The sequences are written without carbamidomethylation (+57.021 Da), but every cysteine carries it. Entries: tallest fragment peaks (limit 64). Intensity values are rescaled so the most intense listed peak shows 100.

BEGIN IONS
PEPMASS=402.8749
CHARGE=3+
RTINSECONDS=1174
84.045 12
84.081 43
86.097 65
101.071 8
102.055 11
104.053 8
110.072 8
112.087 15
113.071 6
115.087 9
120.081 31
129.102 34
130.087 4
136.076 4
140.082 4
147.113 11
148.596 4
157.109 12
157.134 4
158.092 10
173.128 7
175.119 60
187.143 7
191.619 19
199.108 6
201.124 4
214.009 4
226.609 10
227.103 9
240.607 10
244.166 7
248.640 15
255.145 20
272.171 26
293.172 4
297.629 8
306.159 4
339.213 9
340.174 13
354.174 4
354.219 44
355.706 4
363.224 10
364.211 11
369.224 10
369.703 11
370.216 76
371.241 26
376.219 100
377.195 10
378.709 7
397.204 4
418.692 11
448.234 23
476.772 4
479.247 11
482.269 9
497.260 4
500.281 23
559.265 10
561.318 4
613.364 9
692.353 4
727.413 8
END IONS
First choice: RRS(+79.97)NLEVPR (0.99)
Molecular formula: C46H84N19O17P | Monoisotopic mass: 1205.6030 Da | Precursor mass error: -0.1 ppm | Share of listed intensity explained: 54% | Cleavages seen: 7 of 8 | Protein: Regulator of G-protein signaling 7 (DPMN_034342, A0A9D4M6N8) | Protein positions: 523-531 | Taxon: Dreissena polymorpha
Ions assigned: {"immonium E-18": 84.045, "immonium L/I": 86.097, "immonium E": 102.055, "immonium R-17": 112.087, "b2-17(2+)": 148.596, "b2(2+)": 157.109, "y1-17": 158.092, "y1": 175.119, "b3-98(2+)": 191.619, "b3(2+)": 240.607, "b4-98(2+)": 248.640, "y2-17": 255.145, "y2": 272.171, "b4(2+)": 297.629, "b5(2+)": 354.174, "y3-17": 354.219, "y6(2+)": 364.211, "b6-98(2+)": 369.703, "precursor-98(3+)": 370.216, "y3": 371.241, "precursor-17(3+)": 397.204, "b6(2+)": 418.692, "y8-98(2+)": 476.772, "y4-18": 482.269, "y4": 500.281, "y5": 613.364, "y6": 727.413}

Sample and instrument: Organism of origin: Dreissena polymorpha. Proteins were digested with trypsin. The spectra were recorded on Q Exactive.